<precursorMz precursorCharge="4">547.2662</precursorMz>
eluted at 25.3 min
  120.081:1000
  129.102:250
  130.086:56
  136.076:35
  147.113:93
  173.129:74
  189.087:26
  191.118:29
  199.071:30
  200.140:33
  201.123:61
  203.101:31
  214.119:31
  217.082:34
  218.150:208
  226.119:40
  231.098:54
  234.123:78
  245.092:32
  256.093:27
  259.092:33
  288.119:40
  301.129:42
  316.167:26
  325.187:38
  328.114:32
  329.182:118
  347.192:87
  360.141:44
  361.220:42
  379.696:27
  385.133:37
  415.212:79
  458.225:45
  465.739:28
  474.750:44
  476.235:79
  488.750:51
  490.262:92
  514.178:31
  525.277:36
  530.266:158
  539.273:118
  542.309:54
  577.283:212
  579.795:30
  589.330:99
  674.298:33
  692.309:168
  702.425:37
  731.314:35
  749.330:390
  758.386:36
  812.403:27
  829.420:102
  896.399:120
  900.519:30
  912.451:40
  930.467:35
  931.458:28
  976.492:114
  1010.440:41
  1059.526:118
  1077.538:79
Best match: KLYHSEAFTVNFGDTEEAK
Probability: 0.99
Mods: none | Molecular formula: C98H144N24O33 | Error: +1.3 ppm | Explained intensity: 83% | Backbone bonds with an ion: 14 of 18 | Protein: Alpha-1-antitrypsin (SERPINA1, P01009) | Protein's organism: Homo sapiens | Observed mass: 2185.036 Da
Peak labels:
  120.081:1000 (imm(F))
  129.102:250 (y1-18)
  130.086:56 (y1-17)
  136.076:35 (imm(Y))
  147.113:93 (y1)
  173.129:74 (?)
  189.087:26 (internal SE-28)
  191.118:29 (?)
  199.071:30 (internal SE-18)
  200.140:33 (y2-18)
  201.123:61 (y2-17)
  203.101:31 (internal TE-28)
  214.119:31 (internal VN)
  217.082:34 (internal SE)
  218.150:208 (y2)
  226.119:40 (?)
  231.098:54 (internal TE)
  234.123:78 (?)
  245.092:32 (?)
  256.093:27 (?)
  259.092:33 (internal EE)
  288.119:40 (internal SEA)
  301.129:42 (internal YH)
  316.167:26 (?)
  325.187:38 (?)
  328.114:32 (?)
  329.182:118 (y3-18)
  347.192:87 (y3)
  360.141:44 (internal TEE)
  361.220:42 (?)
  379.696:27 (b6^2)
  385.133:37 (?)
  415.212:79 (b7^2)
  458.225:45 (y4-18)
  465.739:28 (?)
  474.750:44 (?)
  476.235:79 (y4)
  488.750:51 (b8^2)
  490.262:92 (?)
  514.178:31 (?)
  525.277:36 (b4-17)
  530.266:158 (b9-18^2)
  539.273:118 (b9^2)
  542.309:54 (b4)
  577.283:212 (y5)
  579.795:30 (b10-18^2)
  589.330:99 (?)
  674.298:33 (y6-18)
  692.309:168 (y6)
  702.425:37 (?)
  731.314:35 (y7-18)
  749.330:390 (y7)
  758.386:36 (b6)
  812.403:27 (b7-17)
  829.420:102 (b7)
  896.399:120 (y8)
  900.519:30 (?)
  912.451:40 (?)
  930.467:35 (?)
  931.458:28 (?)
  976.492:114 (b8)
  1010.440:41 (y9)
  1059.526:118 (b9-18)
  1077.538:79 (b9)
Probably co-isolated: KVPQVSTPTLVEVSR, charge 3, m/z 547.32; its peaks: 361.220 is y3 | 490.262 is y4 | 589.330 is y5 | 900.519 is y8

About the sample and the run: Organism of origin: Homo sapiens. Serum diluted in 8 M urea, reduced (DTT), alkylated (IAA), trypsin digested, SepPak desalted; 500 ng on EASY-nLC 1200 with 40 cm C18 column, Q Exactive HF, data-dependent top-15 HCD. Sample conditions: material: serum; clinical group: HLA-conferred type 1 diabetes risk. The sample was digested using trypsin. Recorded with HCD fragmentation (instrument: Q Exactive HF).